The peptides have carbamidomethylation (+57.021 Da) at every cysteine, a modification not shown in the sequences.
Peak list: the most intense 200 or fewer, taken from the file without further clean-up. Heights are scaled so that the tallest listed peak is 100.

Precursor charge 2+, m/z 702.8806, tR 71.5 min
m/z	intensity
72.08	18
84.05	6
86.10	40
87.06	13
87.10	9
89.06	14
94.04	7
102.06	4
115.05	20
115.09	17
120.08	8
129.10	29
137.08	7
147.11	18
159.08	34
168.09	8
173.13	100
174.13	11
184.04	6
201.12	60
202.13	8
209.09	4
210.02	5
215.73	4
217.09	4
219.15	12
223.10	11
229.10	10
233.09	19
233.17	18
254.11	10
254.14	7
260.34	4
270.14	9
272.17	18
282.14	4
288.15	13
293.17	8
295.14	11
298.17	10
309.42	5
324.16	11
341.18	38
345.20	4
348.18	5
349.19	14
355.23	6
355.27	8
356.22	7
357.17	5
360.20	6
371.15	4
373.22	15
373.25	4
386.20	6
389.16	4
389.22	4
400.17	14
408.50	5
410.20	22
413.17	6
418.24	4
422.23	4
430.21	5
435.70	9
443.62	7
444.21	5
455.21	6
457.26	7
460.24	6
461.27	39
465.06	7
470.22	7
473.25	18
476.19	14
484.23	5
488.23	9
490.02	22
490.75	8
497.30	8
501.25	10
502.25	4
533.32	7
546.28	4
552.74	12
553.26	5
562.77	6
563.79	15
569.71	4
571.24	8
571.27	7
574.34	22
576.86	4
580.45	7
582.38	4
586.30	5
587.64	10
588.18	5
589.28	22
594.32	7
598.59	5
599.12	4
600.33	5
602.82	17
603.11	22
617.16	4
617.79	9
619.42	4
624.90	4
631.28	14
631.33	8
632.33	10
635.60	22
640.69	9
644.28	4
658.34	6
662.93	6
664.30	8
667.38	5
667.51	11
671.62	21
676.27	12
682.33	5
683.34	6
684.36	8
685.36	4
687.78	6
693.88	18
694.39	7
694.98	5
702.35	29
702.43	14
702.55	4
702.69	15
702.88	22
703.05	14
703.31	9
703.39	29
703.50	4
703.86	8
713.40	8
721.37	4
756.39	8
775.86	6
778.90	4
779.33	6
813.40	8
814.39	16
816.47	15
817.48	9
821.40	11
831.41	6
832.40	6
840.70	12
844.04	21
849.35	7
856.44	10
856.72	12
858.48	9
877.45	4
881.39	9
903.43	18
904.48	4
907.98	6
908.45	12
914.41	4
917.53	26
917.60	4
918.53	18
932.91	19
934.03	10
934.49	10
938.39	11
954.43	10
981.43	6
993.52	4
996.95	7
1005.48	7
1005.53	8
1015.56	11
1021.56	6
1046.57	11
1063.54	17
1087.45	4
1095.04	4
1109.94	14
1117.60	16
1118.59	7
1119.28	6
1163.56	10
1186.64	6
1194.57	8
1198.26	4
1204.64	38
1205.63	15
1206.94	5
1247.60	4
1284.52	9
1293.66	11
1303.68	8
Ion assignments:
| m/z | ion |
|---|---|
| 147.11 | y1 |
| 348.18 | y3 |
| 461.27 | y4 |
| 574.34 | y5 |
| 816.47 | y7 |
| 917.53 | y8 |
| 1046.57 | y9 |
| 1117.60 | y10 |
| 1204.64 | y11 |
| 602.82 | y11^2+ |
| 201.12 | b2 |
| 288.15 | b3 |
| 488.23 | b5 |
| 589.28 | b6 |
| 831.41 | b8 |
| 1186.64 | y11-H2O |
| 270.14 | b3-H2O |
| 341.18 | b4-H2O |
| 470.22 | b5-H2O |
| 571.27 | b6-H2O |
| 684.36 | b7-H2O |
| 813.40 | b8-H2O |
| 173.13 | a2 |
| 693.88 | prec-H2O^2+ |
| 702.88 | prec^2+ |
| 389.16 | int(SAET) |
| 457.26 | int(TIEI) |
| 84.05 | immonium E-H2O |
| 86.10 | immonium L/I |
| 102.06 | immonium E |
| 87.10 | immonium L/I M+1 |
| 174.13 | a2 M+1 |
| 202.13 | b2 M+1 |
| 685.36 | b7-H2O M+1 |
| 694.39 | prec-H2O^2+ M+1 |
| 703.39 | prec^2+ M+1 |
| 817.48 | y7 M+1 |
| 918.53 | y8 M+1 |
| 1205.63 | y11 M+1 |
Shortlist:
#1 SISAETIEILSNK [99%]
Modified residues: none
Formula: C60H105N15O23
Theoretical neutral mass: 1403.7508 Da
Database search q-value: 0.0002
Protein match: Alpha-galactosidase (L484_011230, W9SAU4)
Stretches of unproven order: S1-I2, I7-E8, S11-N12
Probable co-eluting peptide: IVMELYADVTPR, charge 2, m/z 703.87; its peaks: y2 272.17, y3 373.22, y6 658.34, y8 934.49, y9 1063.54, y10 1194.57

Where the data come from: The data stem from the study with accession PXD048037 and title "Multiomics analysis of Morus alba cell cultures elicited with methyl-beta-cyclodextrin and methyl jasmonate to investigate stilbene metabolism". The sample was prepared from Morus alba. The sample: material: suspension culture cells; extract: total protein, phenol extraction, tryptic digest. The proteins underwent trypsin digestion. Instrument used: 6550 iFunnel Q-TOF LC/MS. Fragmentation used: CID.